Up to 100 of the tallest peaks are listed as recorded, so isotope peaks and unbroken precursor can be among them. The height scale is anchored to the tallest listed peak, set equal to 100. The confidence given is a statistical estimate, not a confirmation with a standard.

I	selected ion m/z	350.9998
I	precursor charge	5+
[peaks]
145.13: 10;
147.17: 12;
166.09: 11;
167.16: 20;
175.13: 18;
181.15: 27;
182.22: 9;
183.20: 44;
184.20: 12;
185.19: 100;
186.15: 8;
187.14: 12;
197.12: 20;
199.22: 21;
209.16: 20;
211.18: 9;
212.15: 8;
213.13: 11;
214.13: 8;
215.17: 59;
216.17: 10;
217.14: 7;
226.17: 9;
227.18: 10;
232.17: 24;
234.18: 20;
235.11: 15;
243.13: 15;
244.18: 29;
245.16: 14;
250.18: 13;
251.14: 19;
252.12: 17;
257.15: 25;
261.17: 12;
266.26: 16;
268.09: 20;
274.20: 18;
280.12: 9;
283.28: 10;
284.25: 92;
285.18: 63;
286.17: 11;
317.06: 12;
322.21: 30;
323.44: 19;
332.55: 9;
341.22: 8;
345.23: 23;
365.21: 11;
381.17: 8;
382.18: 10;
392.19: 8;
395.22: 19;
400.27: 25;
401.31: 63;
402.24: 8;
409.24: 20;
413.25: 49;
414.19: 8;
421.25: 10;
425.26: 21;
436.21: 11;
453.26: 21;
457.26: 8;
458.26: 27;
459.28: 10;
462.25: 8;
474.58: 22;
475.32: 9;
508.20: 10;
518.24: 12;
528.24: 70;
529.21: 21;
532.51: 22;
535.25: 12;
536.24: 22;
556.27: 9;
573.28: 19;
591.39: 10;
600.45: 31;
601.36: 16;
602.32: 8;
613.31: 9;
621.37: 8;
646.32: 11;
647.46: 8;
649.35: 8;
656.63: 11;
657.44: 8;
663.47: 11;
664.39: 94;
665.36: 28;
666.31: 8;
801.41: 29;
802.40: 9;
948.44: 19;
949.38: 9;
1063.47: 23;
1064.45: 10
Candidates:
1) VIEPLK(+8)DFHK(+8)DEVR(+10) (confidence 0.99)
Mods: a heavy SILAC label on K6, a heavy SILAC label on K10 and a heavy SILAC label on R14 | Formula: C60[13C]18H125N13[15N]8O23 | Calculated monoisotopic mass: 1749.9624 Da | Matched intensity: 37% | Protein match: GMP synthase [glutamine-hydrolyzing] (GMPS, P49915) | Species: Homo sapiens | Stretches of unproven order: V1-I2, E3-L5, V13-R14
What each peak is:
167.16,y(1)-H2O
185.19,y(1) or a(2)
213.13,b(2)
284.25,y(2)
401.31,y(6)++
413.25,y(3)
414.19,y(3) iso1
421.25,b(4)-H2O
528.24,y(4)
529.21,y(4) iso1
532.51,y(8)++
600.45,y(9)++
646.32,y(5)-H2O
664.39,y(5)
665.36,y(5) iso1
801.41,y(6)
802.40,y(6) iso1
948.44,y(7)
949.38,y(7) iso1
1063.47,y(8)
1064.45,y(8) iso1

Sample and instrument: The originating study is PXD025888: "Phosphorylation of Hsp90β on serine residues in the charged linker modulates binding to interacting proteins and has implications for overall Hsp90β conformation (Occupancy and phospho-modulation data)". Derived from Homo sapiens. Instrument | Orbitrap Fusion. The fragment scans are low resolution (about ±0.5 m/z).